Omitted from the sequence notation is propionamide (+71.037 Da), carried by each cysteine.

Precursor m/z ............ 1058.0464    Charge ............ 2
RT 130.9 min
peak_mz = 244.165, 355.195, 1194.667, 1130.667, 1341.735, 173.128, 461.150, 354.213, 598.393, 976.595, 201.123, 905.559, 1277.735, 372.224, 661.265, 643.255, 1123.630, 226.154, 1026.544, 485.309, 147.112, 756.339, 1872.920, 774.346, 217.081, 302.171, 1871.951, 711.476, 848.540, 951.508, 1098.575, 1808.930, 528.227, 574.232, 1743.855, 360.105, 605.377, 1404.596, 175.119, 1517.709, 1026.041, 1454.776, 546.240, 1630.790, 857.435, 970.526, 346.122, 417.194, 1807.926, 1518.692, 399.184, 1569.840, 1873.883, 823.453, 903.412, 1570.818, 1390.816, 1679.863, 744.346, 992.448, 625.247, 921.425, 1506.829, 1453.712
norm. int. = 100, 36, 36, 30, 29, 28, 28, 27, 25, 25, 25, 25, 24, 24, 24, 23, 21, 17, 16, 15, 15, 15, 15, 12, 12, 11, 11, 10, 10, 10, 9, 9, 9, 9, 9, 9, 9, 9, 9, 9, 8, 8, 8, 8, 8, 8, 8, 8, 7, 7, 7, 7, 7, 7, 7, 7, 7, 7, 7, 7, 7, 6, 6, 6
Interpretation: SLTDEDLFAM[Oxidation]AGHILIQPK
Estimated confidence: firm, 99%
Chemical formula: C94H151N23O30S
Error: +3.1 ppm
Share of listed intensity explained: 86%
Neutral mass: 2114.078 Da
Residues the ladder does not order: S1-L2
Peak identities:
- y(2), 244.165
- y(3)-NH3, 355.195
- y(11), 1194.667
- y(11)-CH4SO, 1130.667
- y(12), 1341.735
- a(2), 173.128
- internal-TDED, 461.150
- y(3)-H2O, 354.213
- y(5), 598.393
- y(9), 976.595
- b(2), 201.123
- y(8), 905.559
- y(12)-CH4SO, 1277.735
- y(3), 372.224
- b(6), 661.265
- b(6)-H2O, 643.255
- y(10), 1123.630
- y(2)-H2O, 226.154
- precursor-CH4SO^2 M+1, 1026.544
- y(4), 485.309
- y(1), 147.112
- b(7)-H2O, 756.339
- b(7), 774.346
- internal-TD, 217.081
- b(3), 302.171
- b(17), 1871.951
- y(6), 711.476
- y(7), 848.540
- b(17)-CH4SO M+1, 1808.930
- b(5)-H2O, 528.227
- b(16), 1743.855
- internal-DED, 360.105
- b(13), 1404.596
- b(14), 1517.709
- precursor-CH4SO^2, 1026.041
- b(5), 546.240
- b(15), 1630.790
- internal-TDE, 346.122
- b(4), 417.194
- b(17)-CH4SO, 1807.926
- b(4)-H2O, 399.184
- y(14), 1569.840
- b(8)-H2O, 903.412
- y(13)-CH4SO, 1390.816
- b(16)-CH4SO, 1679.863
- b(9), 992.448
- b(8), 921.425

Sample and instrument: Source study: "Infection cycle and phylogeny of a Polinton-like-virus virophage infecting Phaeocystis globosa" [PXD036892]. Sample details: method: Q Exactive HF. The peptides come from proteins digested with trypsin. Fragmentation was carried out by HCD.